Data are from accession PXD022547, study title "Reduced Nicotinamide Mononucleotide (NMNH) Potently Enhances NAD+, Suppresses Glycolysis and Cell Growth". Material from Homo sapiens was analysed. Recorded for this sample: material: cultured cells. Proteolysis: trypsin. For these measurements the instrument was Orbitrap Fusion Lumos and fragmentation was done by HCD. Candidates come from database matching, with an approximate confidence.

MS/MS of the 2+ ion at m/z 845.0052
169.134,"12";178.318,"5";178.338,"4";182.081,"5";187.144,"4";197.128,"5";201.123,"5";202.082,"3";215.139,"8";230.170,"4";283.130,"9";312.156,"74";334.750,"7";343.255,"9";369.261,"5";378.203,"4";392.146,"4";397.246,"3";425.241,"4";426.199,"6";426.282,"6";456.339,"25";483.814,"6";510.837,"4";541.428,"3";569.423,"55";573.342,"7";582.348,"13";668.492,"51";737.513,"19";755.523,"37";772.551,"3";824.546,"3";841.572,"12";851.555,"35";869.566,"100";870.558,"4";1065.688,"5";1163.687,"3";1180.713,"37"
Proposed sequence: [TMT6plex]-LLIVSNPVDILTY (0.80); else [TMT6plex]-LIIVSNPVDILTY (0.15)
The sequence fits with Ile and with Leu.
Observed mass: 1687.996 Da
Marked peaks (best match):
- 869.57: b6
- 312.16: int PVD
- 569.42: b3
- 668.49: b4
- 755.52: b5
- 1180.71: b9
- 851.56: b6-H2O
- 456.34: b2
- 737.51: b5-H2O
- 841.57: a6
- 169.13: int PV-CO
- 343.26: b1
- 283.13: y2
- 215.14: int LT
- 426.20: int NPVD
- 182.08: y1
- 1065.69: b8
- 197.13: int PV
- 187.14: int LT-CO
- 378.20: y3-H2O
- 230.17: whole tag
- 425.24: int PVDI
- 1163.69: b9-NH3
- 202.08: int SN
- 541.43: a3